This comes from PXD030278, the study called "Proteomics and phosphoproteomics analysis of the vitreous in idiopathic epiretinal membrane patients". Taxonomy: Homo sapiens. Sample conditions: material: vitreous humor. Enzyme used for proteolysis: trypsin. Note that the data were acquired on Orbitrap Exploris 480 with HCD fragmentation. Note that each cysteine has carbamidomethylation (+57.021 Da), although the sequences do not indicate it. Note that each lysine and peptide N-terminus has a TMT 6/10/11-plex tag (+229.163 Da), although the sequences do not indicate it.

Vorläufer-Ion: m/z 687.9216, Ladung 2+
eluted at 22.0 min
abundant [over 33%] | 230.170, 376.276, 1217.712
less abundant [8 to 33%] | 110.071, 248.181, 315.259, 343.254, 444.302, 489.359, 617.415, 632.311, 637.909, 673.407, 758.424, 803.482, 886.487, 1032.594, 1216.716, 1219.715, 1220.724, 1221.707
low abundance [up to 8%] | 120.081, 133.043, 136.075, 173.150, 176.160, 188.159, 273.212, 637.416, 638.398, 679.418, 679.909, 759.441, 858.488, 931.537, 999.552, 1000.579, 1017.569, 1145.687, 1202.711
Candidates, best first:
1. ITQDAQLK (confidence 0.99)
Molecular formula: C55[13C]8H109N13[15N]2O18; Mass error: +0.2 ppm; Intensity explained: 49%; Source protein: Corticosteroid-binding globulin (SERPINA6, P08185); Protein's organism: Homo sapiens; Precursor neutral mass: 1373.829 Da
Ions assigned: y1 (376.28), y2 (489.36), y3 (617.42), y5 (803.48), y6 (931.54), y7 (1032.59), b1 (343.25), b2 (444.30), b5 (758.42), b6 (886.49), a1 (315.26), a6 (858.49), tag ion (230.17)